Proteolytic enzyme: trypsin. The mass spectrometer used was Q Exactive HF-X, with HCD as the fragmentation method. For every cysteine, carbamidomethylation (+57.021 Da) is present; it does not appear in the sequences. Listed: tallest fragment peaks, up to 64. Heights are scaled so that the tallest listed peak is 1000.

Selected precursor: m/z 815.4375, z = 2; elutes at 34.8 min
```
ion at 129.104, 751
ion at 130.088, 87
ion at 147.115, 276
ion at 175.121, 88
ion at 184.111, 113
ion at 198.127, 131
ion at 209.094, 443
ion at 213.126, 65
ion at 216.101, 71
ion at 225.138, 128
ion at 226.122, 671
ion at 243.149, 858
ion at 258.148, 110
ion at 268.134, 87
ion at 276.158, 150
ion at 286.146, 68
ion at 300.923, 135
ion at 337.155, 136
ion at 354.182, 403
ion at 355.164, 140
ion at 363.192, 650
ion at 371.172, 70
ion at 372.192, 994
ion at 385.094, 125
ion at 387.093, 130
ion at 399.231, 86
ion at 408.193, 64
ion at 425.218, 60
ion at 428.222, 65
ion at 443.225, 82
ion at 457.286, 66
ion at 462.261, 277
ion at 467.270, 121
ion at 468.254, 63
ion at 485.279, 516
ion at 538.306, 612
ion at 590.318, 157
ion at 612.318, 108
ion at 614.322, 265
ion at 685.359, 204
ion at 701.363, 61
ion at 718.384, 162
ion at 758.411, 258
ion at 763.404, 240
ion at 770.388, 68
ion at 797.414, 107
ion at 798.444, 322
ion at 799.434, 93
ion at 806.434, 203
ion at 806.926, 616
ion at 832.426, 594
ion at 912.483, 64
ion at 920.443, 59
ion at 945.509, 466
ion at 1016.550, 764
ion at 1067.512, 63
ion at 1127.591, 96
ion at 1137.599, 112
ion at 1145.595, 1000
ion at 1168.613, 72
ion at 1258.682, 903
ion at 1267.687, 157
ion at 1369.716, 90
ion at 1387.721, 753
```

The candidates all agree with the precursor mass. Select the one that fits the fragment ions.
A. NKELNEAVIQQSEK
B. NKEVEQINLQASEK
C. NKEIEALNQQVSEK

NKEIEALNQQVSEK, candidate C.

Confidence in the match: 99%
Peak labels:
y1-H2O+ 129.104
y1-NH3+ 130.088
y1+ 147.115
b2-H2O+ 225.138
b2-NH3+ 226.122
b2+ 243.149
y2-H2O+ 258.148
y2+ 276.158
b3-H2O+ 354.182
b3-NH3+ 355.164
y3+ 363.192
NQQ internal 371.172
b3+ 372.192
EALN internal 428.222
a4+ 457.286
y4+ 462.261
b4-H2O+ 467.270
b4-NH3+ 468.254
b4+ 485.279
y5+ 590.318
b5+ 614.322
b6+ 685.359
y6-NH3+ 701.363
y6+ 718.384
y13++ 758.411
b7+ 798.444
p-H2O++ 806.434
p-NH3++ 806.926
y7+ 832.426
b8+ 912.483
y8+ 945.509
y9+ 1016.550
y10-H2O+ 1127.591
y10+ 1145.595
b10+ 1168.613
y11+ 1258.682
b11+ 1267.687
y12-H2O+ 1369.716
y12+ 1387.721